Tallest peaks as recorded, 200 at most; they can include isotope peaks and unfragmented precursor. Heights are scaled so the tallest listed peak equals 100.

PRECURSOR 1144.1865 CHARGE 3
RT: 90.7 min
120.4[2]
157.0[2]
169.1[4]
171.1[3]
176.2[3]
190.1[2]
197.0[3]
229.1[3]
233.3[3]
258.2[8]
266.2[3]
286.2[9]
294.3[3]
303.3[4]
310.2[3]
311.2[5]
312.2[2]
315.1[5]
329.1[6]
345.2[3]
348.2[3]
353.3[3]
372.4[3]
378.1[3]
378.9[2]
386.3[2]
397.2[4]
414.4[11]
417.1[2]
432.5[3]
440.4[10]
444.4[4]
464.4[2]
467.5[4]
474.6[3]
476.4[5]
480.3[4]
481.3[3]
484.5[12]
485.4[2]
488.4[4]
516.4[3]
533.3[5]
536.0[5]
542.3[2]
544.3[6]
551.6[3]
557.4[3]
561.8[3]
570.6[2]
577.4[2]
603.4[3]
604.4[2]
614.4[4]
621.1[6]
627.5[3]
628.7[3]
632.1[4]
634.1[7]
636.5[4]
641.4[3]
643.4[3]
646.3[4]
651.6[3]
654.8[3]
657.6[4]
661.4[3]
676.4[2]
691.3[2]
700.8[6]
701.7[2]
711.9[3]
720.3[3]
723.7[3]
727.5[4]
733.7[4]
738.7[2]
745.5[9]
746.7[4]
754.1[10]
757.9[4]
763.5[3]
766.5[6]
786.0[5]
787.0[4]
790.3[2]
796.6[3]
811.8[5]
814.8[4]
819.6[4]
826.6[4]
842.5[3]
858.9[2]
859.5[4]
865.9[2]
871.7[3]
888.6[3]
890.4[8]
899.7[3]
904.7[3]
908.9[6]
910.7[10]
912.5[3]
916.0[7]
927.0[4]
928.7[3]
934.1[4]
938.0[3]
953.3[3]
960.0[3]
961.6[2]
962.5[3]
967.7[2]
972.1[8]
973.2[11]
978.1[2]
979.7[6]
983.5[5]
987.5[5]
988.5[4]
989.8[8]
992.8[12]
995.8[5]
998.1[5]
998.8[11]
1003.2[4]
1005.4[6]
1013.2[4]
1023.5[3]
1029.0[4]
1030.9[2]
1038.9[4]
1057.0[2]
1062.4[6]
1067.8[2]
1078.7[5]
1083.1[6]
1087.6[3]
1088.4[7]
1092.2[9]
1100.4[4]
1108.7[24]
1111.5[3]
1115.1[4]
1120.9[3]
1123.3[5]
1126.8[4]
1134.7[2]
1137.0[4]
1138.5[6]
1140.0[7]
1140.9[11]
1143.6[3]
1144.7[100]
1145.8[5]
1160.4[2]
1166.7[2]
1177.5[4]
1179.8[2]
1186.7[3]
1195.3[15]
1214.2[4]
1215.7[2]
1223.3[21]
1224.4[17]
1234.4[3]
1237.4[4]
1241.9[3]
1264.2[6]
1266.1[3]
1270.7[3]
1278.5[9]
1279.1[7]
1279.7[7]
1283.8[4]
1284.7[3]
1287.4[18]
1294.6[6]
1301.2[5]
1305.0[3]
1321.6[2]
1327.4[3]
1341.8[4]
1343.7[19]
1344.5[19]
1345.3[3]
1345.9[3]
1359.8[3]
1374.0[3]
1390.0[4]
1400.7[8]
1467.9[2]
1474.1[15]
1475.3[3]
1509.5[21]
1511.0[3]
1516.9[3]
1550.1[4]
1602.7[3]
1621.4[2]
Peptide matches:
1) VGAGEAFLLQGGDC[+57.0215]AESFDEHSADNIRDFFR	0.90
Modifications: carbamidomethylation on C14
Formula: C148H216N42O51S
Calculated monoisotopic mass: 3429.5320 Da
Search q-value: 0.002
Identified fragments: 414.4 b_5 | 484.5 y_7++ | 745.5 b_8 | 754.1 y_12++ | 890.4 y_23-H2O+++ or y_23-NH3+++ | 928.7 y_15++ | 992.8 y_16++ | 1092.2 y_29+++ | 1108.7 y_18++ | 1215.7 b_13 | 1223.3 y_21++ | 1278.5 y_22-H2O++ or y_22-NH3++ | 1287.4 y_22++ | 1343.7 y_23++ | 1474.1 y_25++ | 1509.5 y_26++

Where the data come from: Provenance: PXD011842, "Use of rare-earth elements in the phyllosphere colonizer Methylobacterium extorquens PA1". The sample derives from Methylorubrum extorquens PA1. The sample: strain: PA1; material: bacterial cells. Protease: trypsin. Spectra were acquired by HCD fragmentation; the instrument was Orbitrap Fusion. MS2 resolution: low (0.5 m/z tolerance).